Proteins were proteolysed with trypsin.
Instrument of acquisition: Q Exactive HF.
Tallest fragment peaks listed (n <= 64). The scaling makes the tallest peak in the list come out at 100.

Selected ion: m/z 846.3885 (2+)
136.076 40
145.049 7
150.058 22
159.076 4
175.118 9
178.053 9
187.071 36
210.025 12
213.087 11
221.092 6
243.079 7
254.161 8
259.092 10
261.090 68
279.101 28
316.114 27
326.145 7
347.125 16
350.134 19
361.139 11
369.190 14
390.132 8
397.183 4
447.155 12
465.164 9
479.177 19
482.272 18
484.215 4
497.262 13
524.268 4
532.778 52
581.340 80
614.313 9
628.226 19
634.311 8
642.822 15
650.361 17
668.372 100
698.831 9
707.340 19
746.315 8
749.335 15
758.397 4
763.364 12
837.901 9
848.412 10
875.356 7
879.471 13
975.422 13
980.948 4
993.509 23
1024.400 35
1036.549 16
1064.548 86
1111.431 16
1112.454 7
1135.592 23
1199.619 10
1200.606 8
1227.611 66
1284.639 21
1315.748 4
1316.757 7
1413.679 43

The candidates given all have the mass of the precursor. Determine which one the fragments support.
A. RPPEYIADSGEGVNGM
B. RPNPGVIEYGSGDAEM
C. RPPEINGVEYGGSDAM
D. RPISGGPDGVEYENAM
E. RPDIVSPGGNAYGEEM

E: RPDIVSPGGNAYGEEM. Matched fragment ions of the b and y series: 2 for A, 9 for B, 3 for C, 3 for D and 22 for E.

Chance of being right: 99%
Fragment ions: y(1) at 150.058, y(2) at 279.101, y(4) at 465.164, y(5) at 628.226, y(10) at 1024.400, y(11) at 1111.431, b(2) at 254.161, b(3) at 369.190, b(4) at 482.272, b(5) at 581.340, b(6) at 668.372, b(9) at 879.471, b(10) at 993.509, b(10)++ at 497.262, b(11) at 1064.548, b(11)++ at 532.778, b(12) at 1227.611, b(12)++ at 614.313, b(13) at 1284.639, b(13)++ at 642.822, b(14) at 1413.679, b(14)++ at 707.340, y(2)-H2O at 261.090, y(3)-H2O at 390.132, y(4)-H2O at 447.155, b(6)-H2O at 650.361, b(11)-NH3++ at 524.268, b(13)-NH3++ at 634.311, b(14)-NH3++ at 698.831, a(11) at 1036.549, a(12) at 1199.619, internal GE-CO at 159.076, internal GE at 187.071, internal PD at 213.087, internal YG at 221.092, internal EE at 259.092, internal GEE at 316.114, internal PGGN at 326.145, internal YGE at 350.134, internal PGGNA at 397.183, internal YGEE at 479.177, imm(Y) at 136.076